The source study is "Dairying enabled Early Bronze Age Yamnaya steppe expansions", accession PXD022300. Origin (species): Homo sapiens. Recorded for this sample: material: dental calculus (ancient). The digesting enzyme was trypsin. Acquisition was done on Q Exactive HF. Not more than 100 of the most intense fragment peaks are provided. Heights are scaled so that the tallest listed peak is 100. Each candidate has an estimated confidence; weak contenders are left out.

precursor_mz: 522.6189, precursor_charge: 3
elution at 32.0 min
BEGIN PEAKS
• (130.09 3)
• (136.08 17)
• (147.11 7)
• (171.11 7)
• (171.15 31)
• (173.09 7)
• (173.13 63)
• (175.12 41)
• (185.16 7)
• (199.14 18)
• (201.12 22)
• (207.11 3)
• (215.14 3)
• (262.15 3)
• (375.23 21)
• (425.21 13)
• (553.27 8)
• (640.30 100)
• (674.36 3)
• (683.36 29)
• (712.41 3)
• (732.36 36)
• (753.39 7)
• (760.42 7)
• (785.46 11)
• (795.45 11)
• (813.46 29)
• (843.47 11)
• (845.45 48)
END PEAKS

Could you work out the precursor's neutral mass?
1564.835 Da [(m/z − 1.00728) × 3].

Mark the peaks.
- y1 +R, 175.12
- y2 +S, 262.15
- y3 +Y, 425.21
- y4 +Q, 553.27
- y5 +S, 640.30
- y6 +L, 753.39
- y11++, 683.36
- b2 +SL, 201.12
- b6, 712.41
- b7 +T, 813.46
- y11-H2O++, 674.36
- b7-H2O, 795.45
- a2, 173.13
- a7, 785.46
- int. TL, 215.14
- imm(Y), 136.08

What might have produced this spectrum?
SLQRLNTLSQYSR
Confidence in the match: almost certain